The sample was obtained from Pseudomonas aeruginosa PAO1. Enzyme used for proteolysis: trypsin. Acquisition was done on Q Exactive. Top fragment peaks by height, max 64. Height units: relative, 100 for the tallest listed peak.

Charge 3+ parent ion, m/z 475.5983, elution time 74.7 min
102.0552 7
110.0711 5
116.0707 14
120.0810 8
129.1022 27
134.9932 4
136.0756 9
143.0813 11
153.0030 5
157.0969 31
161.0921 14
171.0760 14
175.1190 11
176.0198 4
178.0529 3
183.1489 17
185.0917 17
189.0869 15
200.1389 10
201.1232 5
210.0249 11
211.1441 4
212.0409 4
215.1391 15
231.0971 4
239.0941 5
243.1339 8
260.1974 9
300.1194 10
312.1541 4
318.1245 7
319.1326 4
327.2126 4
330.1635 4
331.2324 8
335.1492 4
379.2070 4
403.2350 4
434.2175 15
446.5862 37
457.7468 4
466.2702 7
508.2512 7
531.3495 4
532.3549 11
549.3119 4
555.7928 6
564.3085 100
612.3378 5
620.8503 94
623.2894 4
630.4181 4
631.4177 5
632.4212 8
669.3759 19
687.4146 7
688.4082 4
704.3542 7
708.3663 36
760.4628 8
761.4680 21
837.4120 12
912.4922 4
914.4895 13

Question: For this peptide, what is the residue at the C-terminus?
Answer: Arginine, R.

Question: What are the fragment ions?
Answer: a2 at 157.0969; y1 at 175.1190; internal-PI-CO at 183.1489; b2 at 185.0917; internal-PI at 211.1441; y2-NH3 at 318.1245; internal-IGR at 327.2126; y2 at 335.1492; y3 at 434.2175; y12+++ at 446.5862; y8++ at 457.7468; y10-NH3++ at 555.7928; y10++ at 564.3085; y11-NH3++ at 612.3378; y11++ at 620.8503; y12++ at 669.3759; y6 at 704.3542; y8 at 914.4895

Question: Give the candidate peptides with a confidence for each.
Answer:
  SPIGRPLGNVVC[+57.0215]R 99%